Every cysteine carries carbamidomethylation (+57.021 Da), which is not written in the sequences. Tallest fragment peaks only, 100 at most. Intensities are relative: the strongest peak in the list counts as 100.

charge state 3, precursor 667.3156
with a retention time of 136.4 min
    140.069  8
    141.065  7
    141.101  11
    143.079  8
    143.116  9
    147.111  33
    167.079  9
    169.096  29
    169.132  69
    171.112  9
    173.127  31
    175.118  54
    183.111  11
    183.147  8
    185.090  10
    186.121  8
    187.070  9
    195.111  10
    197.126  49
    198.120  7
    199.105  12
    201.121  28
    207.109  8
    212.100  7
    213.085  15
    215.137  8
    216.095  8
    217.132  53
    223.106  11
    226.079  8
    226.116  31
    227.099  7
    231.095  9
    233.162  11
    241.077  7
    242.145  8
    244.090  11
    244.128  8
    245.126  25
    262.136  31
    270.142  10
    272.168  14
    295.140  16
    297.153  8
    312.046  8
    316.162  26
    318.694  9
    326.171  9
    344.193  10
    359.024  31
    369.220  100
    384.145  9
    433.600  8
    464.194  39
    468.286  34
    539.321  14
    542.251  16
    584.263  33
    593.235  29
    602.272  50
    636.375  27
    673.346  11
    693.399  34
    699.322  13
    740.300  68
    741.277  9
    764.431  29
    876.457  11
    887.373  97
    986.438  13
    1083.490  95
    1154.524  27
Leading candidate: VTEGSQPFAPVFFQ(deam)SDDK
Assignment confidence: 0.99
PTMs: deamidation on Q14 | Calculated monoisotopic mass: 1998.9211 Da | Precursor error: +1.9 ppm | Matched intensity: 41% | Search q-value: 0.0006 | Protein match: Microtubule-associated protein 2 (Map2, P15146) | Order taken from the database: V1-T2, E3-Q6, S15-D16
Identified fragments: 887.373 -> y7, 1083.490 -> y9, 740.300 -> y6, 602.272 -> b6, 464.194 -> y4, 147.111 -> y1, 584.263 -> b6-H2O, 173.127 -> a2, 262.136 -> y2, 593.235 -> y5, 201.121 -> b2, 1154.524 -> y10, 316.162 -> internal PFA, 542.251 -> y9²⁺, 986.438 -> y8, 699.322 -> b7, 183.111 -> b2-H2O, 344.193 -> internal PVF, 244.128 -> y2-H2O

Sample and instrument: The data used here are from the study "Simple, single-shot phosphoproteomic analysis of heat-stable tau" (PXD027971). Species listed for the study: Macaca mulatta and Rattus norvegicus. Protease used: trypsin. Run on Q Exactive.